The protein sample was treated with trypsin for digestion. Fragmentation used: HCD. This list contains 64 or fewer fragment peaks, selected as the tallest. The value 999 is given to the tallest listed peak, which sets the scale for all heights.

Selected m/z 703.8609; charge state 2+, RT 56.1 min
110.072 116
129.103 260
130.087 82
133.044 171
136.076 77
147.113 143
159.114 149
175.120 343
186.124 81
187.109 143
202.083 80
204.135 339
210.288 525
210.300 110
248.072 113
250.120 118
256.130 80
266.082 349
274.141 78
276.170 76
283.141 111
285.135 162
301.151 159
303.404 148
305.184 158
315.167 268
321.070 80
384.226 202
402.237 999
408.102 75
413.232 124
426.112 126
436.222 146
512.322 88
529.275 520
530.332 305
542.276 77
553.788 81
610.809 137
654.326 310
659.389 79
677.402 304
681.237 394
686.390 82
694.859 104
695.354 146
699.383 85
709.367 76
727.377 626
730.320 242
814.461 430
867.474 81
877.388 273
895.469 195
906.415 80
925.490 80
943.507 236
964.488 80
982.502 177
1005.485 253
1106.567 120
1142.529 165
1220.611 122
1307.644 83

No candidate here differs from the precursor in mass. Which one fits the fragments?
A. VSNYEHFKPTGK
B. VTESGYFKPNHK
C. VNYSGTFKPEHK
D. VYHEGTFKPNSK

A

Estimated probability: 0.99
Assigned peaks:
110.072 imm. H
129.103 y_1-H2O
130.087 y_1-NH3
136.076 imm. Y
147.113 y_1
159.114 a_2
186.124 y_2-H2O
187.109 b_2
202.083 int(SN)
204.135 y_2
256.130 int(PTG)
276.170 int(FK)
283.141 b_3-H2O
285.135 int(HF)
301.151 b_3
305.184 y_3
384.226 y_4-H2O
402.237 y_4
413.232 int(HFK)
512.322 y_5-H2O
530.332 y_5
542.276 int(EHFK)
553.788 y_9(2+)
610.809 y_10(2+)
654.326 y_11(2+)
659.389 y_6-H2O
677.402 y_6
694.859 parent-H2O(2+)
695.354 parent-H2O(2+)+i
730.320 b_6
814.461 y_7
877.388 b_7
925.490 y_8-H2O
943.507 y_8
1005.485 b_8
1106.567 y_9
1220.611 y_10
1307.644 y_11